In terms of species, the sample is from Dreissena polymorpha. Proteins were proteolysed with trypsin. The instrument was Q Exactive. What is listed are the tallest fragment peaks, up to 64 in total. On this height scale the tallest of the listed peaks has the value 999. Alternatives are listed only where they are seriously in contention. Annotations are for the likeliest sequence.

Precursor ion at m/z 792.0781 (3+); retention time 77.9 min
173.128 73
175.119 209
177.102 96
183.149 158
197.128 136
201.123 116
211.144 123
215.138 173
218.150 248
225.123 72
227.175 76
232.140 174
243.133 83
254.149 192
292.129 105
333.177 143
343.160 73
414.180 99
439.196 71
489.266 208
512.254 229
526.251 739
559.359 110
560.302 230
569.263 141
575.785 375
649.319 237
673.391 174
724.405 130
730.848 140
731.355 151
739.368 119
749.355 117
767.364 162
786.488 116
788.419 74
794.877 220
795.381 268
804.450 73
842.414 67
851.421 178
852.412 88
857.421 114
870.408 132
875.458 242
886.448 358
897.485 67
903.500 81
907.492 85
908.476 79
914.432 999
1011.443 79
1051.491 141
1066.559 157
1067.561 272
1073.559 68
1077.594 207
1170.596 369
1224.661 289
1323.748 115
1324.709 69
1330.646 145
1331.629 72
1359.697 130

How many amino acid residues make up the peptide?
21 residues long.

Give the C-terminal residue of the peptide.
Lysine (K)

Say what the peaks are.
{"218.150": "y_2", "333.177": "y_3", "489.266": "y_5", "560.302": "y_6", "673.391": "y_7", "1077.594": "y_10", "1224.661": "y_11", "1323.748": "y_12", "569.263": "b_5", "767.364": "b_7", "914.432": "b_8", "1051.491": "b_9", "526.251": "b_9++", "575.785": "b_10++", "649.319": "b_11++", "730.848": "b_12++", "794.877": "b_13++", "851.421": "b_14++", "201.123": "y_2-NH3", "749.355": "b_7-H2O", "842.414": "b_14-H2O++", "739.368": "a_7", "227.175": "int LL", "292.129": "int YQ", "343.160": "int AGVD", "439.196": "int FYQ", "731.355": "b_12++ M+1", "795.381": "b_13++ M+1"}

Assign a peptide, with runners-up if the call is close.
RPEGEPTFHVFYQLLAGVDAK
Confidence: confident